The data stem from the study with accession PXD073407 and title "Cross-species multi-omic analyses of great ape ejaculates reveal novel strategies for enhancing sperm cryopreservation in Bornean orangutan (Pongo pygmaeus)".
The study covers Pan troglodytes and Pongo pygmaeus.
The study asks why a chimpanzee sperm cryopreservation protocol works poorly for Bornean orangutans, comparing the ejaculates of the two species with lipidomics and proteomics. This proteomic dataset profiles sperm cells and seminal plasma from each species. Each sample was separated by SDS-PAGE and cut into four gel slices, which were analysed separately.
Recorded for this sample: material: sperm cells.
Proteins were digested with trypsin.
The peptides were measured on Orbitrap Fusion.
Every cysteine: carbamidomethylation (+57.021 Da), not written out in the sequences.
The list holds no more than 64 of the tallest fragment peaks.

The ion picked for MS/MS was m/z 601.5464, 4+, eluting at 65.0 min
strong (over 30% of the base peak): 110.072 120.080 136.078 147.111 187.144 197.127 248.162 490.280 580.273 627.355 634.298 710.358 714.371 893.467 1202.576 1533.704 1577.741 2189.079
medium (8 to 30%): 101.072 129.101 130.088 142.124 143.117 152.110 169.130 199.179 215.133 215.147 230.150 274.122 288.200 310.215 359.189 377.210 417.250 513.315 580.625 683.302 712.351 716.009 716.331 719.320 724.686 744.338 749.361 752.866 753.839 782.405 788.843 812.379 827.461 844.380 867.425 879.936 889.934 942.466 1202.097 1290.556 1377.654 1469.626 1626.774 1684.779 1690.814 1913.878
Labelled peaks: a2 = 187.144, immonium H = 110.072, y2 = 248.162, y20 = 2189.079, y1 = 147.111, immonium Y = 136.078, b11-H2O = 1202.576, y6 = 714.371, y5 = 627.355, b2-H2O = 197.127, y4 = 490.280, y1-H2O = 129.101, p^2 = 1202.097, b3-H2O = 310.215, b17-H2O^2 = 879.936, y3 = 377.210, y1-NH3 = 130.088, y2-H2O = 230.150, y3-H2O = 359.189, b18 = 1913.878, y7 = 827.461
Plausible peptides:
1. LTLYDIAHTPGVAADLSHIETK, carrying a calcium ion in place of two protons (+37.947 Da) at an undetermined site [40%]